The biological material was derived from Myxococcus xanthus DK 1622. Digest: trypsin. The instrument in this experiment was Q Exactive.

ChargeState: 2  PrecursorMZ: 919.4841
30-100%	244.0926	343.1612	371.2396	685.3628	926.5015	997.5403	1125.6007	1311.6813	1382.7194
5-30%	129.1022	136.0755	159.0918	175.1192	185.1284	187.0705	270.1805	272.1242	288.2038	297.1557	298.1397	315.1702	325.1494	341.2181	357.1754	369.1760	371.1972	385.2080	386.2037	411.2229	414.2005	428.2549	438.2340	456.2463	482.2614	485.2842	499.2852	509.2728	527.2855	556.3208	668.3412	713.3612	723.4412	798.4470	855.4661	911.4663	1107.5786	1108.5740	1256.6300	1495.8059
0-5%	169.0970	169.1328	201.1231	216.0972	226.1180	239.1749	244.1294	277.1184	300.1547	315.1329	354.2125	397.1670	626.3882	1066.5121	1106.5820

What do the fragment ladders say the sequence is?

Precursor m/z 919.4841, charge 2+, neutral mass 1836.954 Da.

Reading from the C-terminal end, the y series starts at water plus a proton (19.018):
y1 175.1192: +156.1014 = R
y3 371.2396: +196.1204 = perhaps P + V (order unknown)
y4 485.2842: +114.0446 = N
y5 556.3208: +71.0366 = A
y6 685.3628: +129.0420 = E
y7 798.4470: +113.0842 = L/I
y8 926.5015: +128.0545 = Q
y9 997.5403: +71.0388 = A
y10 1125.6007: +128.0604 = Q
y11 1311.6813: +186.0806 = W
y12 1382.7194: +71.0381 = A
y13 1495.8059: +113.0865 = L/I
Beyond the last y ion, up to the whole peptide (MH+): 342.16 = an unresolved gap

Starting from a proton (1.007), the b series reads from the N-terminus:
b? 187.0705: +186.0632 = perhaps W, or A + D, or E + G (order unknown)
b? 244.0926: +57.0221 = G
b? 343.1612: +99.0686 = V
b? 456.2463: +113.0851 = L/I
b? 527.2855: +71.0392 = A
b? 713.3612: +186.0757 = W

That gives <gap 186.0632>GVLAWQAQLEAN<gap 196.1204>R; these steps do not settle the rest. L is written for L/I.

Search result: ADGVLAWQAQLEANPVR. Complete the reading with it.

186.0632: AD, 186.064 by calculation
196.1204: PV, 196.121 by calculation
Total: 1836.948 Da calculated, 1836.954 Da from the precursor.

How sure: 99%
Ions assigned: 175.1192 is y1; 371.2396 is y3; 485.2842 is y4; 556.3208 is y5; 685.3628 is y6; 798.4470 is y7; 926.5015 is y8; 997.5403 is y9; 1125.6007 is y10; 1311.6813 is y11; 1382.7194 is y12; 1495.8059 is y13; 187.0705 is b2; 244.0926 is b3; 343.1612 is b4; 456.2463 is b5; 527.2855 is b6; 713.3612 is b7; 354.2125 is y3-NH3; 668.3412 is y6-NH3; 1108.5740 is y10-NH3; 325.1494 is b4-H2O; 438.2340 is b5-H2O; 509.2728 is b6-H2O; 216.0972 is a3; 499.2852 is a6; 185.1284 is internal LA; 270.1805 is internal GVL; 272.1242 is internal DGV; 341.2181 is internal GVLA; 385.2080 is internal DGVL; 159.0918 is imm(W)